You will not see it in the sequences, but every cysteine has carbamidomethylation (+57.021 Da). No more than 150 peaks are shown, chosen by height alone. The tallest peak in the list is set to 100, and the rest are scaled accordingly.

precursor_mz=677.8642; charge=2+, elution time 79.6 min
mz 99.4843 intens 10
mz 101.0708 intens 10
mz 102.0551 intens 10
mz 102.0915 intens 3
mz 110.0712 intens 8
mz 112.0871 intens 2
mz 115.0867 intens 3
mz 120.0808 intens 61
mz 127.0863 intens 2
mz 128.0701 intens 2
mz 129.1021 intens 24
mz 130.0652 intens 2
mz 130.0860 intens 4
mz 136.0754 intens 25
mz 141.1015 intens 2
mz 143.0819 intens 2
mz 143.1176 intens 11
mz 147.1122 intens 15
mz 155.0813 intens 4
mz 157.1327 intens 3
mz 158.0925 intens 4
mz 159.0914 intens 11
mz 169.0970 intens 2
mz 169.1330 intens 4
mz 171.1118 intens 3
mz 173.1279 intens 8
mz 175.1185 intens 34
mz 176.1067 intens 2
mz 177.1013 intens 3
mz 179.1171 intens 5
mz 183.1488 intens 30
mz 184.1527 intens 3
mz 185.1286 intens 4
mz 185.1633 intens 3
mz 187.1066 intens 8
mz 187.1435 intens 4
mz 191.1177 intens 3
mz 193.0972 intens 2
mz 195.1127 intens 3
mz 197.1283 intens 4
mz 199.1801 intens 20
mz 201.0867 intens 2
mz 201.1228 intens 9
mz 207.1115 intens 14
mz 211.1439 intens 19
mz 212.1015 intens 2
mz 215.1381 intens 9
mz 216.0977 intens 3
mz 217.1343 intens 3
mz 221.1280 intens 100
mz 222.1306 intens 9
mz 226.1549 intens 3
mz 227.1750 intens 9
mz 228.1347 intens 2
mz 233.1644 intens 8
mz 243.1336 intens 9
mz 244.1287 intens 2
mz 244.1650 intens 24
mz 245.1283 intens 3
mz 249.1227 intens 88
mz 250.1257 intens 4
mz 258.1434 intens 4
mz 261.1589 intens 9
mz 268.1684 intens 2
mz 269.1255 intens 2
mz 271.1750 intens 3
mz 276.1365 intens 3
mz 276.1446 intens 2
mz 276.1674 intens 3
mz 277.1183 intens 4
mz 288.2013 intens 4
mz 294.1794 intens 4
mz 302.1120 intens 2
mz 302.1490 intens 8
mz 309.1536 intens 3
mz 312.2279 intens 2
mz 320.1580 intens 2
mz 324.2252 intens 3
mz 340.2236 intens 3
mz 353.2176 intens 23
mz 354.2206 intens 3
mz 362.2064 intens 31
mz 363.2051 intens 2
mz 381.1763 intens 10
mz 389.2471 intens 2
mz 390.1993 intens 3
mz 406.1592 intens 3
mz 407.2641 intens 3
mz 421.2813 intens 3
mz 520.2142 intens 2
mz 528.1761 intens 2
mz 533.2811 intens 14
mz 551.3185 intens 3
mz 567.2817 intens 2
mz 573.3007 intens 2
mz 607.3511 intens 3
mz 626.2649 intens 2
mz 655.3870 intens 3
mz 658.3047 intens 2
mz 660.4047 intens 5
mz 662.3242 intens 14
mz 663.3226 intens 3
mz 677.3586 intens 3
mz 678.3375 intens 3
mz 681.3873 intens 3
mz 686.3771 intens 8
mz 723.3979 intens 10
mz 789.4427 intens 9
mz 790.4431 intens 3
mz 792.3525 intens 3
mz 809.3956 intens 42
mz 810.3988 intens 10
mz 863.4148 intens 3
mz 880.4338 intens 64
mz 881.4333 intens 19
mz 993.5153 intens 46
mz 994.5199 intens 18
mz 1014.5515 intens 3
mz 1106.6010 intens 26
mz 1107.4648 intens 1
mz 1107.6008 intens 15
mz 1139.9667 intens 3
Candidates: {"TFLLAFENMLR": "99%"}
Modifications: none; Theoretical neutral mass: 1353.7115 Da; Precursor error: +1.7 ppm; Protein: Tyrosinase copper-binding domain-containing protein (PTTT1_LOCUS30588, A0A8J9S7Y1); Order taken from the database: T1-F2, N8-M9
Peak annotations: 102.06 (E immonium); 112.09 (R-NH3 immonium); 120.08 (F immonium); 157.13 (internal LA-CO); 158.09 (y1-NH3); 175.12 (y1); 185.13 (internal LA); 199.18 (internal LL-CO); 221.13 (a2); 222.13 (a2 iso1); 227.18 (internal LL); 233.16 (internal FL-CO); 249.12 (b2); 250.13 (b2 iso1); 261.16 (internal FL); 271.18 (y2-NH3); 277.12 (internal FE); 288.20 (y2); 362.21 (b3); 533.28 (y4); 662.32 (y5); 663.32 (y5 iso1); 809.40 (y6); 810.40 (y6 iso1); 880.43 (y7); 881.43 (y7 iso1); 993.52 (y8); 994.52 (y8 iso1); 1106.60 (y9); 1107.60 (y9 iso1)

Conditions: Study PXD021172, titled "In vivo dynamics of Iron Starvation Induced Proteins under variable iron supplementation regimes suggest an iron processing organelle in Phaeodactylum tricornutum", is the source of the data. The sample derives from Phaeodactylum tricornutum. Enzyme used for proteolysis: trypsin. Analysis was carried out on Q Exactive Plus.